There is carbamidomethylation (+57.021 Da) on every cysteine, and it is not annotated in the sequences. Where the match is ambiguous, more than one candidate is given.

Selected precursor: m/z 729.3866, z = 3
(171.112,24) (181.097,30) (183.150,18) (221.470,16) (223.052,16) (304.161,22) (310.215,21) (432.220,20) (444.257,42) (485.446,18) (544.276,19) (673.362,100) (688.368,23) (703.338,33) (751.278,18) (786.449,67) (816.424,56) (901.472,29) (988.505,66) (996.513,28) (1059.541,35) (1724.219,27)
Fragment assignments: 171.112 internal AV, 183.150 a2, 304.161 y2, 432.220 y3, 673.362 y6, 688.368 b7, 786.449 y7, 816.424 b8, 901.472 y8, 988.505 y9, 996.513 b10-H2O, 1059.541 y10
Best candidate: IPSAVGYQPTLASDLGALQER
Estimated confidence: fairly confident
Lower-ranked matches: n/a
Theoretical neutral mass: 2185.1379 Da; Matched intensity: 67%; Backbone bonds with an ion: 9 of 20; Precursor neutral mass: 2185.138 Da

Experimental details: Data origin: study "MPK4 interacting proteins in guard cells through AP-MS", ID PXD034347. The specimen is from Arabidopsis thaliana. The study identifies proteins that associate with MPK4 in Arabidopsis guard cells by anti-FLAG affinity purification followed by mass spectrometry. A bait-line immunoprecipitate is compared with a wild-type control immunoprecipitate from guard-cell-enriched epidermal peels. Candidate interactors were then tested by yeast two-hybrid. Conditions of this sample: treatment: bait: anti-FLAG immunoprecipitation; extract: anti-FLAG immunoprecipitate. Protein digestion was performed with trypsin. Recorded with HCD fragmentation (instrument: Q Exactive).